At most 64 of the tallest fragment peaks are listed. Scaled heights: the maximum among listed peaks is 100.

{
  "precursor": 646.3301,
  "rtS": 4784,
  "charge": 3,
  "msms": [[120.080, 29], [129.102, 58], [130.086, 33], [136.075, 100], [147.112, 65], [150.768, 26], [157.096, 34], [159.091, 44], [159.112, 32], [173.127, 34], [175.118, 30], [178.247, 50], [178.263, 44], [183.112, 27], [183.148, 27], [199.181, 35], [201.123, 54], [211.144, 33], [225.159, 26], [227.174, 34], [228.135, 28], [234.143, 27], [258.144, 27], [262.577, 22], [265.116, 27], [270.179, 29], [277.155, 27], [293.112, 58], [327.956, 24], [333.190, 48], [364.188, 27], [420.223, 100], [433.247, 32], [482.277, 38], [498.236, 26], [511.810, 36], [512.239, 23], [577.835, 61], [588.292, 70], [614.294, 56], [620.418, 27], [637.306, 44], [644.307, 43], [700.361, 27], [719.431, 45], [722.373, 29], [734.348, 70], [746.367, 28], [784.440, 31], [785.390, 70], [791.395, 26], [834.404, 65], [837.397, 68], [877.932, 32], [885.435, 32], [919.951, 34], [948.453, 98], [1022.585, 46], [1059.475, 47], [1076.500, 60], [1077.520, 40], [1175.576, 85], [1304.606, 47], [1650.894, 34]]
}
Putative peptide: VGLSLYEVQYNTHTNAK
Estimated probability: 0.99
Mods: none | Calculated mass: 1935.9690 Da | Intensity explained: 41% | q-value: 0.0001 | Neutral mass: 1935.968 Da | Residues the ladder does not order: V1-G2, S4-L5, N11-H13, T14-A16
Identified fragments: 129.10: a2+, 130.09: y1-NH3+, 136.08: immonium Y, 147.11: y1+, 157.10: b2+, 201.12: y2-NH3+, 258.14: int GLS, 270.18: b3+, 364.19: int SLY, 433.25: y4+, 588.29: y10++, 644.31: y11-NH3++, 734.35: y12++, 785.39: y7+, 834.40: y14++, 948.45: y8+, 1059.48: y9-NH3+, 1076.50: y9+, 1175.58: y10+, 1304.61: y11+

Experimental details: Yeast (Saccharomyces cerevisiae) strains expressing HA-tagged Tom40 or a Tom40-18 variant were compared with a pdr5-deletion strain carrying the empty p426-ADH vector, four replicates each. The design likely probes proteins associated with the mitochondrial outer membrane translocase Tom40. Conditions of this sample: organism: Saccharomyces cerevisiae. The proteins had been digested by trypsin. Peptides were fragmented with HCD.